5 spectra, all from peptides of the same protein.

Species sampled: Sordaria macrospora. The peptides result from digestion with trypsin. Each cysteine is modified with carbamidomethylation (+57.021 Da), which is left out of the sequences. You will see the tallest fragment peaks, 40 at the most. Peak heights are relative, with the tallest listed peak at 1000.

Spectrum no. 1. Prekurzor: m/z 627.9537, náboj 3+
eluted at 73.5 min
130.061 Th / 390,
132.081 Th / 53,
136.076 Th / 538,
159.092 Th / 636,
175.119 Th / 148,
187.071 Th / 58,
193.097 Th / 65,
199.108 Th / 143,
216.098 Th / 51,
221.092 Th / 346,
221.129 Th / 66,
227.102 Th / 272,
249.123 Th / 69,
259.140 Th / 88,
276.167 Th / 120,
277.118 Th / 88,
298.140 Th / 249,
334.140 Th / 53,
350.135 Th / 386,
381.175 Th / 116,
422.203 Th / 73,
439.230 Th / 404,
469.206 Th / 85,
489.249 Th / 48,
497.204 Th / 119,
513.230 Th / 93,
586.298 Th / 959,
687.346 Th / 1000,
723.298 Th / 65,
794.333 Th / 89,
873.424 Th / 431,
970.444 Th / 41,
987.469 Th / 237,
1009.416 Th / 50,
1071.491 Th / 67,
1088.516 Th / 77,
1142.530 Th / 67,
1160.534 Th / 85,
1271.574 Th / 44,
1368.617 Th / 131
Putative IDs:
1. YGEFPEATNWTFYTR (confidence 0.99)
Peak annotations:
130.061 Th / 390 ?,
132.081 Th / 53 ?,
136.076 Th / 538 Y immonium,
159.092 Th / 636 W immonium,
175.119 Th / 148 y1,
187.071 Th / 58 int GE,
193.097 Th / 65 a2,
199.108 Th / 143 int PE-28,
216.098 Th / 51 int TN,
221.092 Th / 346 b2,
221.129 Th / 66 int TF-28,
227.102 Th / 272 int PE,
249.123 Th / 69 int TF,
259.140 Th / 88 y2-17,
276.167 Th / 120 y2,
277.118 Th / 88 int EF,
298.140 Th / 249 int PEA,
334.140 Th / 53 int GEF,
350.135 Th / 386 b3,
381.175 Th / 116 ?,
422.203 Th / 73 y3-17,
439.230 Th / 404 y3,
469.206 Th / 85 a4,
489.249 Th / 48 ?,
497.204 Th / 119 b4,
513.230 Th / 93 int PEATN,
586.298 Th / 959 y4,
687.346 Th / 1000 y5,
723.298 Th / 65 b6,
794.333 Th / 89 b7,
873.424 Th / 431 y6,
970.444 Th / 41 y7-17,
987.469 Th / 237 y7,
1009.416 Th / 50 ?,
1071.491 Th / 67 y8-17,
1088.516 Th / 77 y8,
1142.530 Th / 67 y9-17,
1160.534 Th / 85 ?,
1271.574 Th / 44 y10-17,
1368.617 Th / 131 y11-17

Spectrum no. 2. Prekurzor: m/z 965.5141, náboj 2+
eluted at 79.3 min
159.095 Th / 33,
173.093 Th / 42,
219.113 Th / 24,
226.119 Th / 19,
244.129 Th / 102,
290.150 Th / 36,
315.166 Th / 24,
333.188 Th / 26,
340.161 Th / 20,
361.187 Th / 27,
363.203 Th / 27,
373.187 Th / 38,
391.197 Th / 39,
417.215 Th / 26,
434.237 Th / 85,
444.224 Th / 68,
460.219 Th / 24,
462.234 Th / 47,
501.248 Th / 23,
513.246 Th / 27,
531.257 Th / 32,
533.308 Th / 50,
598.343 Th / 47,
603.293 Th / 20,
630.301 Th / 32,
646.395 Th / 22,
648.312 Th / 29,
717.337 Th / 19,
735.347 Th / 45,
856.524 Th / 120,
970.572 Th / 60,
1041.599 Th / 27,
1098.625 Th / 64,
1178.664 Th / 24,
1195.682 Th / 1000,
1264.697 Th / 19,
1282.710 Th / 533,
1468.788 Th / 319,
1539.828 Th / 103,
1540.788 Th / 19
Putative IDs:
1. TAAFAWSPGANPLLVTGTR (confidence 0.99)
Peak annotations:
159.095 Th / 33 W immonium,
173.093 Th / 42 b2,
219.113 Th / 24 int AF,
226.119 Th / 19 b3-18,
244.129 Th / 102 b3,
290.150 Th / 36 int AAF,
315.166 Th / 24 ?,
333.188 Th / 26 y3,
340.161 Th / 20 int PGAN,
361.187 Th / 27 int AAFA,
363.203 Th / 27 a4,
373.187 Th / 38 b4-18,
391.197 Th / 39 b4,
417.215 Th / 26 ?,
434.237 Th / 85 y4,
444.224 Th / 68 b5-18,
460.219 Th / 24 ?,
462.234 Th / 47 b5,
501.248 Th / 23 ?,
513.246 Th / 27 ?,
531.257 Th / 32 ?,
533.308 Th / 50 y5,
598.343 Th / 47 y12^2,
603.293 Th / 20 ?,
630.301 Th / 32 b6-18,
646.395 Th / 22 y6,
648.312 Th / 29 b6,
717.337 Th / 19 b7-18,
735.347 Th / 45 b7,
856.524 Th / 120 y8,
970.572 Th / 60 y9,
1041.599 Th / 27 y10,
1098.625 Th / 64 y11,
1178.664 Th / 24 y12-17,
1195.682 Th / 1000 y12,
1264.697 Th / 19 y13-18,
1282.710 Th / 533 y13,
1468.788 Th / 319 y14,
1539.828 Th / 103 y15,
1540.788 Th / 19 ?

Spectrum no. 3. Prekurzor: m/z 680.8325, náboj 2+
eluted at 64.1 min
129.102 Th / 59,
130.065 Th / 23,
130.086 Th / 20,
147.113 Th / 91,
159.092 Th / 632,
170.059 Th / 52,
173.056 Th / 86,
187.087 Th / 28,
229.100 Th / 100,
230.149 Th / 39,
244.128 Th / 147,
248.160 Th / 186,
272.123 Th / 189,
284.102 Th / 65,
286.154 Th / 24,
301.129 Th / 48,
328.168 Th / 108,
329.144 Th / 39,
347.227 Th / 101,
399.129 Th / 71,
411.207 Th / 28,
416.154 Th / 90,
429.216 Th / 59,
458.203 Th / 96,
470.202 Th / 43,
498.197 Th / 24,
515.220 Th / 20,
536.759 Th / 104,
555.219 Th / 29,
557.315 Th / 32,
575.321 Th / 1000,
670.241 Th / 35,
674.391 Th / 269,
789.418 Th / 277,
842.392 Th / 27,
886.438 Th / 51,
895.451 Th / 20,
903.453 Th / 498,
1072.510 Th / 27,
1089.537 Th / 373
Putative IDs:
1. DGVWNDVPMVTK (confidence 0.99)
Peak annotations:
129.102 Th / 59 y1-18,
130.065 Th / 23 ?,
130.086 Th / 20 y1-17,
147.113 Th / 91 y1,
159.092 Th / 632 W immonium,
170.059 Th / 52 ?,
173.056 Th / 86 b2,
187.087 Th / 28 ?,
229.100 Th / 100 int PM,
230.149 Th / 39 y2-18,
244.128 Th / 147 a3,
248.160 Th / 186 y2,
272.123 Th / 189 b3,
284.102 Th / 65 ?,
286.154 Th / 24 int VW,
301.129 Th / 48 int WN,
328.168 Th / 108 int VPM,
329.144 Th / 39 int NDV,
347.227 Th / 101 y3,
399.129 Th / 71 ?,
411.207 Th / 28 ?,
416.154 Th / 90 int WND,
429.216 Th / 59 int PMVT,
458.203 Th / 96 b4,
470.202 Th / 43 ?,
498.197 Th / 24 ?,
515.220 Th / 20 ?,
536.759 Th / 104 y9-17^2,
555.219 Th / 29 b5-17,
557.315 Th / 32 y5-18,
575.321 Th / 1000 y5,
670.241 Th / 35 b6-17,
674.391 Th / 269 y6,
789.418 Th / 277 y7,
842.392 Th / 27 ?,
886.438 Th / 51 y8-17,
895.451 Th / 20 ?,
903.453 Th / 498 y8,
1072.510 Th / 27 y9-17,
1089.537 Th / 373 y9

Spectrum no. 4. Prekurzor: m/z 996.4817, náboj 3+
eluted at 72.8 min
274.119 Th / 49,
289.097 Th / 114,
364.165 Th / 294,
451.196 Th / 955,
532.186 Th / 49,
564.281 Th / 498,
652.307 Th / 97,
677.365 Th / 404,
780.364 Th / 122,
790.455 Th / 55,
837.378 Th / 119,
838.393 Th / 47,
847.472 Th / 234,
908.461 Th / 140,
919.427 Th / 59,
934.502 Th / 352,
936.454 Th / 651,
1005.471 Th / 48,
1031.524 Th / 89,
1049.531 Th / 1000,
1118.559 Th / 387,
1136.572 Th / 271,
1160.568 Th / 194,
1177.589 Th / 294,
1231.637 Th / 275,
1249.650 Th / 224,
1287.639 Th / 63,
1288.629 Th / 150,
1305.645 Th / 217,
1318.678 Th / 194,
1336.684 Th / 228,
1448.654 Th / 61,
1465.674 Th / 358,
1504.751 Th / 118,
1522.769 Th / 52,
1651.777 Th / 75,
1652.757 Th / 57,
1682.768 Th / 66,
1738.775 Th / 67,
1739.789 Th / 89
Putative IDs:
1. TLQGHDQGVLSLSWCQQDSGLLLSCGK (confidence 0.99)
Peak annotations:
274.119 Th / 49 int SW,
289.097 Th / 114 int CQ,
364.165 Th / 294 y3,
451.196 Th / 955 y4,
532.186 Th / 49 int CQQD,
564.281 Th / 498 y5,
652.307 Th / 97 b6,
677.365 Th / 404 y6,
780.364 Th / 122 b7,
790.455 Th / 55 y7,
837.378 Th / 119 b8,
838.393 Th / 47 ?,
847.472 Th / 234 y8,
908.461 Th / 140 a9,
919.427 Th / 59 b9-17,
934.502 Th / 352 y9,
936.454 Th / 651 b9,
1005.471 Th / 48 ?,
1031.524 Th / 89 b10-18,
1049.531 Th / 1000 b10,
1118.559 Th / 387 b11-18,
1136.572 Th / 271 b11,
1160.568 Th / 194 y11-17,
1177.589 Th / 294 y11,
1231.637 Th / 275 b12-18,
1249.650 Th / 224 b12,
1287.639 Th / 63 y12-18,
1288.629 Th / 150 y12-17,
1305.645 Th / 217 y12,
1318.678 Th / 194 b13-18,
1336.684 Th / 228 b13,
1448.654 Th / 61 y13-17,
1465.674 Th / 358 y13,
1504.751 Th / 118 b14-18,
1522.769 Th / 52 b14,
1651.777 Th / 75 ?,
1652.757 Th / 57 ?,
1682.768 Th / 66 ?,
1738.775 Th / 67 y15,
1739.789 Th / 89 y15+i

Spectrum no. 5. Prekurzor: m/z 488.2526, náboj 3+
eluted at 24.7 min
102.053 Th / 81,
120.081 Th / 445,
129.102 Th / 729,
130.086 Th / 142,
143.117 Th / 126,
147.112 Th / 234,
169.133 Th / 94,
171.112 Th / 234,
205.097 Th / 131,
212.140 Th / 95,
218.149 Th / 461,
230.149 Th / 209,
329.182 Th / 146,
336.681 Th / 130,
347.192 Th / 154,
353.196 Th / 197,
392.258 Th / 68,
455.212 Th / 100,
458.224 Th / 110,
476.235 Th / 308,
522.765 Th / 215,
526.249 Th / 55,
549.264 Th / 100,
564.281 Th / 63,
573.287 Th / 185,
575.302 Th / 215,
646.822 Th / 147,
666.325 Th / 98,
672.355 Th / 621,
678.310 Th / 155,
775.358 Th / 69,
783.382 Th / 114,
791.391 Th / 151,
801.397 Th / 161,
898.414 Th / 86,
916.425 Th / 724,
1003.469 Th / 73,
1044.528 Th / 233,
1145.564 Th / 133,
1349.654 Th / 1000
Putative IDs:
1. LGFTKDEPVEEAK (confidence 0.99)
Peak annotations:
102.053 Th / 81 ?,
120.081 Th / 445 F immonium,
129.102 Th / 729 y1-18,
130.086 Th / 142 y1-17,
143.117 Th / 126 a2,
147.112 Th / 234 y1,
169.133 Th / 94 ?,
171.112 Th / 234 b2,
205.097 Th / 131 int GF,
212.140 Th / 95 int TK-18,
218.149 Th / 461 y2,
230.149 Th / 209 int TK,
329.182 Th / 146 y3-18,
336.681 Th / 130 y6^2,
347.192 Th / 154 y3,
353.196 Th / 197 ?,
392.258 Th / 68 ?,
455.212 Th / 100 int EPVE,
458.224 Th / 110 y4-18,
476.235 Th / 308 y4,
522.765 Th / 215 y9^2,
526.249 Th / 55 int PVEEA,
549.264 Th / 100 ?,
564.281 Th / 63 y10-18^2,
573.287 Th / 185 y10^2,
575.302 Th / 215 y5,
646.822 Th / 147 y11^2,
666.325 Th / 98 y12-18^2,
672.355 Th / 621 y6,
678.310 Th / 155 ?,
775.358 Th / 69 ?,
783.382 Th / 114 y7-18,
791.391 Th / 151 b7,
801.397 Th / 161 y7,
898.414 Th / 86 y8-18,
916.425 Th / 724 y8,
1003.469 Th / 73 ?,
1044.528 Th / 233 y9,
1145.564 Th / 133 y10,
1349.654 Th / 1000 y12

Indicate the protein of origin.
Protein transport protein SEC31 (SMACR_06728, A0A8S8ZL78).

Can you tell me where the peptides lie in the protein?
TAAFAWSPGANPLLVTGTR (10-28), TLQGHDQGVLSLSWCQQDSGLLLSCGK (248-274), YGEFPEATNWTFYTR (289-303), LGFTKDEPVEEAK (450-462), DGVWNDVPMVTK (902-913).

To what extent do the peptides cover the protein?
Coverage: 86 of 1226 residues, 7%.